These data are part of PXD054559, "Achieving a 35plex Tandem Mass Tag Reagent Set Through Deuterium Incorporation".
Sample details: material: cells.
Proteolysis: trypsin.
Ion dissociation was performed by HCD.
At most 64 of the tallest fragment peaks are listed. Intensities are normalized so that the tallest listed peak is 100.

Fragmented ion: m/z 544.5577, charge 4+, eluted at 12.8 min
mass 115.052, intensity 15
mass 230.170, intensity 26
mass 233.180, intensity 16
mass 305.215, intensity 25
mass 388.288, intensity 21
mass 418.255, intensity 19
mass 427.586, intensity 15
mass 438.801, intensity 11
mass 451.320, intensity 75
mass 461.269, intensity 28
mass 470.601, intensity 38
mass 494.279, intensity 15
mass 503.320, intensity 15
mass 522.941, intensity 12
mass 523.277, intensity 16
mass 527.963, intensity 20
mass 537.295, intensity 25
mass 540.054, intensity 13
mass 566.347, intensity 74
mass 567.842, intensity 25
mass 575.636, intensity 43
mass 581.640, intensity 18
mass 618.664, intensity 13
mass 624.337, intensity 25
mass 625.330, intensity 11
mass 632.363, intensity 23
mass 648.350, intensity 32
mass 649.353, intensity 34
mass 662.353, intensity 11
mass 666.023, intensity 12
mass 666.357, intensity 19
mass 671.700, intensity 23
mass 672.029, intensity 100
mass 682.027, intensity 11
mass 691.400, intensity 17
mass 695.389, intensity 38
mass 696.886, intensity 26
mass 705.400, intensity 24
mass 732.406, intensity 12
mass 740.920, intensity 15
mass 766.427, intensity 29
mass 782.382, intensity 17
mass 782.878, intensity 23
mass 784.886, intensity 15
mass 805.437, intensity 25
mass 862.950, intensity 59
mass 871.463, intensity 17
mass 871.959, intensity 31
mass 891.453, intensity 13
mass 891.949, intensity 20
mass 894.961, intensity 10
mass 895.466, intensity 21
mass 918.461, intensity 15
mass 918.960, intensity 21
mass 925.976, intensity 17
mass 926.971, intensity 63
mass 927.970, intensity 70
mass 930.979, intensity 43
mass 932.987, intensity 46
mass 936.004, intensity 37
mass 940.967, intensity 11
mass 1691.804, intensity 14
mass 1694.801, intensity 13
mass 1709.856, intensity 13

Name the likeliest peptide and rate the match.
[TMTpro]-RK[TMTpro]EEEEAEDK[TMTpro], probability 99%

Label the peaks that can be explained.
y1 451.32, y2 566.35, y3 695.39, y4 766.43, y5 895.47, b5 3+ 427.59, b6 2+ 705.40, b6 3+ 470.60, b7 2+ 740.92, b7 3+ 494.28, b8 2+ 805.44, b8 3+ 537.30, b9 2+ 862.95, b9 3+ 575.64, b2-NH3 2+ 438.80, b3-NH3 2+ 503.32, b4-NH3 2+ 567.84, b5-NH3 2+ 632.36, b6-NH3 2+ 696.89, b7-NH3 2+ 732.41, precursor-H2O 4+ 540.05, cleaved tag 305.22

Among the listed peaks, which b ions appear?
b5, b6, b7, b8 and b9.